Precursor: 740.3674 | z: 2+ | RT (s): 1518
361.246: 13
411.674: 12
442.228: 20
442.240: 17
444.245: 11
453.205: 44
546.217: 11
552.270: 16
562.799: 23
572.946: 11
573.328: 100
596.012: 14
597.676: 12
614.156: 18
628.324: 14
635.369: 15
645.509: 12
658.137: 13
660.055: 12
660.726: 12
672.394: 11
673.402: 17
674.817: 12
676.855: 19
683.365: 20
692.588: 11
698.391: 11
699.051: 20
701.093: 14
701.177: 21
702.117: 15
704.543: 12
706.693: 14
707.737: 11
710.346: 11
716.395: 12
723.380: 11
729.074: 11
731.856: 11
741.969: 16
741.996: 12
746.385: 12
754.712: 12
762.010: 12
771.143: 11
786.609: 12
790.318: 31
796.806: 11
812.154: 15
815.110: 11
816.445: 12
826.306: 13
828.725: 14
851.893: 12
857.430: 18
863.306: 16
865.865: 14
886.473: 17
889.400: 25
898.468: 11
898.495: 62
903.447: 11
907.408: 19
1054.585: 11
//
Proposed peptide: EPEPEPEVPDTKL
Match probability: 99%
Modified residues: none; Elemental formula: C65H102N14O25; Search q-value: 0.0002; Protein's organism: Mus musculus; Observed mass: 1478.720 Da
Peaks accounted for: 361.246 = y3, 453.205 = b4, 552.270 = int PEPEV, 562.799 = y10(2+), 573.328 = y5, 672.394 = y6, 674.817 = b12(2+), 731.856 = parent-NH3(2+), 790.318 = b7-H2O, 889.400 = b8-H2O, 898.495 = y8, 907.408 = b8

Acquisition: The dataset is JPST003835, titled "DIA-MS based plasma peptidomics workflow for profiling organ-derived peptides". Taxon: Mus musculus. Conditions of this sample: material: liver; extract: endogenous peptide extract. Undigested sample; no protease applied. Tandem mass spectra were obtained on timsTOF HT.